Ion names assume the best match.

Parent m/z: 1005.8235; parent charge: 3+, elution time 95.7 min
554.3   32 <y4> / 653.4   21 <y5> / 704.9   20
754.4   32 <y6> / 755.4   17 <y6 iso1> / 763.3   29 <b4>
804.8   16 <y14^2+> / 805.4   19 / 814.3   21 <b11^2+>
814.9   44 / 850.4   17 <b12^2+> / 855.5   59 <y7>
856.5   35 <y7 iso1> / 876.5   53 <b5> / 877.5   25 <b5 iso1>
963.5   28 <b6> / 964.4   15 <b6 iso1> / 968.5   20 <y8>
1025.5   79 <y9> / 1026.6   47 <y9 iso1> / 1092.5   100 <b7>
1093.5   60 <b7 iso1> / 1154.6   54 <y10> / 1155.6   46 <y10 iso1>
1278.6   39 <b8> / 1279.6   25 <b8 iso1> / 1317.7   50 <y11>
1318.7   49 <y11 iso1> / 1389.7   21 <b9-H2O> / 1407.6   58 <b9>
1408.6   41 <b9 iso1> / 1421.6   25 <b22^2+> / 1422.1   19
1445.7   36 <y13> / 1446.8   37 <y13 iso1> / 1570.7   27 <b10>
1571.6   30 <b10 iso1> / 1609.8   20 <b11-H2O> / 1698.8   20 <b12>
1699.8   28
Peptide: (tmtpro)-VDEDLSEWEYGAYEGLTTVEIHR
P(correct): 99%
Modified residues: a TMTpro tag on the N-terminus; Elemental formula: C128[13C]7H200N30[15N]2O46; Error: +0.6 ppm; Matched intensity: 91%; Bonds covered: 17 of 22; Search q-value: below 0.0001; Precursor neutral mass: 3014.449 Da; Order not fixed by the main ion series: V1-D4, E20-H22

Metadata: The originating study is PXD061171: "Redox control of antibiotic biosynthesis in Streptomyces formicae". Organism: Streptomyces formicae. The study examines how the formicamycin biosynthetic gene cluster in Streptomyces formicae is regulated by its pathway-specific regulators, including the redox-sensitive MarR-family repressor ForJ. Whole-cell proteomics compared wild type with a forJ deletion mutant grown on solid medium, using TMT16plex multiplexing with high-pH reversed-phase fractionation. Sample details: material: whole-cell biomass; medium: SFM agar; time: 5 days growth. The peptides come from proteins digested with trypsin. How were the spectra acquired? On Orbitrap Eclipse, using CID. Fragment tolerance: 0.5 m/z.